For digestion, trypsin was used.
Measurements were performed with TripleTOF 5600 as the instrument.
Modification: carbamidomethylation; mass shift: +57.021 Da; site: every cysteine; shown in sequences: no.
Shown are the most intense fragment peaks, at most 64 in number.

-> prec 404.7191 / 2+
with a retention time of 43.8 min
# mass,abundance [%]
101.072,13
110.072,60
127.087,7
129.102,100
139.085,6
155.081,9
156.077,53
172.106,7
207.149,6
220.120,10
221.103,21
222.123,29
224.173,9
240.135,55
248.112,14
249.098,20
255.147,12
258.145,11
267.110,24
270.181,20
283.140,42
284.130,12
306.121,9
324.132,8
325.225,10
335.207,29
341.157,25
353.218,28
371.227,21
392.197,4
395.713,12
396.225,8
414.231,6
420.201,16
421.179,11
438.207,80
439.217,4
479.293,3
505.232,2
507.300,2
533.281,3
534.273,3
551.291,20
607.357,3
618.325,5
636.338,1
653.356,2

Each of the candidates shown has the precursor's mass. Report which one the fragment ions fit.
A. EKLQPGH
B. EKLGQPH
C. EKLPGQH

Final answer: C, EKLPGQH. b and y ions matched to peaks: 6 for A, 6 for B and 8 for C.

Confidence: 99%
Ion assignments:
156.077: y(1)
284.130: y(2)
341.157: y(3)
438.207: y(4)
551.291: y(5)
258.145: b(2)
371.227: b(3)
653.356: b(6)
267.110: y(2)-NH3
324.132: y(3)-NH3
421.179: y(4)-NH3
534.273: y(5)-NH3
240.135: b(2)-H2O
353.218: b(3)-H2O
507.300: b(5)-H2O
636.338: b(6)-NH3
395.713: parent-H2O²⁺
127.087: int(PG-CO)
155.081: int(PG)
283.140: int(PGQ)
396.225: int(LPGQ)
101.072: imm Q
110.072: imm H